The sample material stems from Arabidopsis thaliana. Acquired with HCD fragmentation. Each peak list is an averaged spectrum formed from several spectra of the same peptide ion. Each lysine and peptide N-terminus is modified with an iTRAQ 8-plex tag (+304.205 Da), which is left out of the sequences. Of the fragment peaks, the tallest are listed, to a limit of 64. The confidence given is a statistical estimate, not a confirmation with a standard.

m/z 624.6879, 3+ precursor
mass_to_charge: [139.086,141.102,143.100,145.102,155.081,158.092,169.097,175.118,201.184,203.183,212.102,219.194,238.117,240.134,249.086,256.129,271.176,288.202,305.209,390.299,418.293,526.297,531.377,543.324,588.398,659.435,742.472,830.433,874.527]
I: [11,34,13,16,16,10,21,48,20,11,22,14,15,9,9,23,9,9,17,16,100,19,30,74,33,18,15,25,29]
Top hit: IIGATNPAASEPGTIR
Match confidence: firm
Modified residues: only the fixed ones
Elemental formula: C74[13C]7H138N23[15N]O26
From protein: Nucleoside diphosphate kinase 1 (NDK1, P39207)
Species: Arabidopsis thaliana
Ions assigned: 175.118 is y1 | 288.202 is y2 | 543.324 is y5 | 830.433 is y8 | 418.293 is b1 | 531.377 is b2 | 588.398 is b3 | 659.435 is b4 | 874.527 is b6 | 158.092 is y1-NH3 | 271.176 is y2-NH3 | 526.297 is y5-NH3 | 742.472 is b5-H2O | 390.299 is a1 | 141.102 is internal PA-CO | 155.081 is internal PG | 169.097 is internal PA | 212.102 is internal NP | 238.117 is internal PGT-H2O | 240.134 is internal PAA | 256.129 is internal PGT | 305.209 is cleaved tag